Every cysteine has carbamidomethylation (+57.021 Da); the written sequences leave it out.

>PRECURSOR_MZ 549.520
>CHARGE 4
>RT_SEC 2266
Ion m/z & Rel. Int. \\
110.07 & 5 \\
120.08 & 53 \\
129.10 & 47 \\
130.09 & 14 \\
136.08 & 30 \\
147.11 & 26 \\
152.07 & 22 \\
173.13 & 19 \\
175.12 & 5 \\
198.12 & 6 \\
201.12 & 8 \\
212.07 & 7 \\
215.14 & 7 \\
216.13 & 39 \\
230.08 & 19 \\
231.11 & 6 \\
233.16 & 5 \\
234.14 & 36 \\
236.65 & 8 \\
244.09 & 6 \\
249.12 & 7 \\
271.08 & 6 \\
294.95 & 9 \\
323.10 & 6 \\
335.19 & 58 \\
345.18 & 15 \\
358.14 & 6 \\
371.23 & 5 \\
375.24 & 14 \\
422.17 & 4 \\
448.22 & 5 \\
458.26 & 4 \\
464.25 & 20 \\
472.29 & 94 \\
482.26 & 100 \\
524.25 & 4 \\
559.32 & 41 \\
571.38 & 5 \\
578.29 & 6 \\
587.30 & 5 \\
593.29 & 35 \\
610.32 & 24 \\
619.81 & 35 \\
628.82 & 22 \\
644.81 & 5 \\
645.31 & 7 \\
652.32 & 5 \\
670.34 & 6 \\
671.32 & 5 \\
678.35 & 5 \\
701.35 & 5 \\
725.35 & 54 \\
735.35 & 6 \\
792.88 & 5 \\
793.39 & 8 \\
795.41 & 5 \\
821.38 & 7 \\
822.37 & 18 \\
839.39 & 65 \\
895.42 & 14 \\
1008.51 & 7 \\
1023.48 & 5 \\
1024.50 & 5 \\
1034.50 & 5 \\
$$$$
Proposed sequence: SKEIENGHIFTVNDQFTSK isolated at M+1
Probability: 0.80
Other candidates: SKEIENGHIFTVN[Deamidated]DQFTSK [0.10]
Species: Homo sapiens
Observed mass: 2194.051 Da (M+1 peak)
Peak annotations under the best match:
imm H 110.07
imm F 120.08
y1-H2O 129.10
y1-NH3 130.09
y1 147.11
int TV-CO 173.13
b2-H2O 198.12
int TV 201.12
b2 216.13
int ND 230.08
int FT-H2O 231.11
y2 234.14
int EN 244.09
int FT 249.12
y3 335.19
b3 345.18
int NDQ 358.14
b8++ 448.22
b4 458.26
y4-H2O 464.25
y4 482.26
b10++ 578.29
b5 587.30
y5-NH3 593.29
y5 610.32
b11-H2O++ 619.81
b11++ 628.82
b12++ 678.35
b6 701.35
y6 725.35
b14++ 792.88
b14++ M+1 793.39
y7-H2O 821.38
y7 839.39
b8 895.42
b9 1008.51
b18++ 1024.50

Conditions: This sample is of Homo sapiens origin. Protease used: trypsin. Fragmented by HCD.